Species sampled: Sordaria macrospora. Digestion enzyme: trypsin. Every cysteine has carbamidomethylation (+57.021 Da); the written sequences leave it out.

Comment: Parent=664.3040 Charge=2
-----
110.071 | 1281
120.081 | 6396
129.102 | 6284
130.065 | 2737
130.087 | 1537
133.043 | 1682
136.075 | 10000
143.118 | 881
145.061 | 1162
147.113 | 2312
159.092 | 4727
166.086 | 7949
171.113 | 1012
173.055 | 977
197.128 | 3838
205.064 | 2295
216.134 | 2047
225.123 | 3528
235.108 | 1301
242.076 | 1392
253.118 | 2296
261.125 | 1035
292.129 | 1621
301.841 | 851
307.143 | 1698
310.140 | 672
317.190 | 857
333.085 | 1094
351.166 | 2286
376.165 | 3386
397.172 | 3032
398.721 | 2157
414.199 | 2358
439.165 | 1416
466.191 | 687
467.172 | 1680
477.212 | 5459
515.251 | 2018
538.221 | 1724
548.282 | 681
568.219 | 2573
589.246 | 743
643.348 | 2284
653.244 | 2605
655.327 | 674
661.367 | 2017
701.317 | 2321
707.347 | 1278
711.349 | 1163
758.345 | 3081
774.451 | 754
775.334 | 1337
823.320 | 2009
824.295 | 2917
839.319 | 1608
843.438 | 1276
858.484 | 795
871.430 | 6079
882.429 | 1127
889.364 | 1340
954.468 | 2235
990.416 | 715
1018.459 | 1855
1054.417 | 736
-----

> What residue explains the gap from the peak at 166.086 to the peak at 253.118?
Gap 87.032: serine (S), residue mass 87.032.

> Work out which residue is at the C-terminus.
F = phenylalanine.

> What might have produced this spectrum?
KAEGEWGLM[+15.9949]GSF (prob. 99%)

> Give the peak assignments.
166.086 is y(1); 253.118 is y(2); 310.140 is y(3); 351.166 is b(6)(2+); 758.345 is b(7); 871.430 is b(8); 1018.459 is b(9); 235.108 is y(2)-18; 292.129 is y(3)-18; 439.165 is y(4)-18; 954.468 is b(9)-64; 843.438 is a(8); 120.081 is Imm-F; 159.092 is Imm-W